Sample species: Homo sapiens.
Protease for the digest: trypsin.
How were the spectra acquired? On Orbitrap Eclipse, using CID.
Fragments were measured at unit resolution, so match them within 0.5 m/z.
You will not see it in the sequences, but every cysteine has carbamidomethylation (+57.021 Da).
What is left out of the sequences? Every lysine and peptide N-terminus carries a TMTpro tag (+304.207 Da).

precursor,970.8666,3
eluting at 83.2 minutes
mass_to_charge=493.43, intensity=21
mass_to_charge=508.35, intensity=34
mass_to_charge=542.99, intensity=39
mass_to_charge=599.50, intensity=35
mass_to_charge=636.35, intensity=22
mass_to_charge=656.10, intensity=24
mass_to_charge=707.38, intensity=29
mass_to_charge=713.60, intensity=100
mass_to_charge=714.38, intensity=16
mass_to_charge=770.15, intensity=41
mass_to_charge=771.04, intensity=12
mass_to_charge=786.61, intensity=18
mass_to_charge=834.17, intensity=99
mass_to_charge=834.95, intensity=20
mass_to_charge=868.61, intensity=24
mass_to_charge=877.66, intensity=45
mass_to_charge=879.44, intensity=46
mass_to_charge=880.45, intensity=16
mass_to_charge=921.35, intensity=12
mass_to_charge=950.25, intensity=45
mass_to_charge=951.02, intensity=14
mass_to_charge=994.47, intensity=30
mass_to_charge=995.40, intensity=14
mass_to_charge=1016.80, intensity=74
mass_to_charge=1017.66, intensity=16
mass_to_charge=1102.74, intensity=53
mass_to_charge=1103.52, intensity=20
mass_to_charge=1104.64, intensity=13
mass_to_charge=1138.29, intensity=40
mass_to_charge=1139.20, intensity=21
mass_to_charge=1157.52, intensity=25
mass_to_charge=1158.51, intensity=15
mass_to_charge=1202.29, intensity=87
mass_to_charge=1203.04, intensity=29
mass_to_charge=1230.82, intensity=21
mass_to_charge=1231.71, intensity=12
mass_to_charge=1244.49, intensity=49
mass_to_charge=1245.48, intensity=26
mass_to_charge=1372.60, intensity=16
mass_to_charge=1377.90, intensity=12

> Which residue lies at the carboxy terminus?
It is lysine (K).

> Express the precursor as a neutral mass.
2909.578 Da, obtained as 3 × (m/z − 1.00728).

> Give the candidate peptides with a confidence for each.
IYPHGLVLLDLQSYDGDAQGK
Est. probability: 0.99

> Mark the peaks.
b10++: 713.60
b12++: 834.17
b19++: 1202.29
b15++: 1016.80
b17++: 1102.74
y9: 1244.49
y6: 879.44
b13++: 877.66
b11++: 770.15
b18++: 1138.29
b7++: 542.99
b8++: 599.50
y2: 508.35
y7: 994.47
y4: 707.38
y9 iso1: 1245.48
y8: 1157.52
b9++: 656.10
b13-H2O++: 868.61
y3: 636.35
b20++: 1230.82
b6++: 493.43
y10: 1372.60
y6 iso1: 880.45
y8 iso1: 1158.51
y7 iso1: 995.40

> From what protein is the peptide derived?
Spermine synthase (SMS, P52788), residues 63 to 83.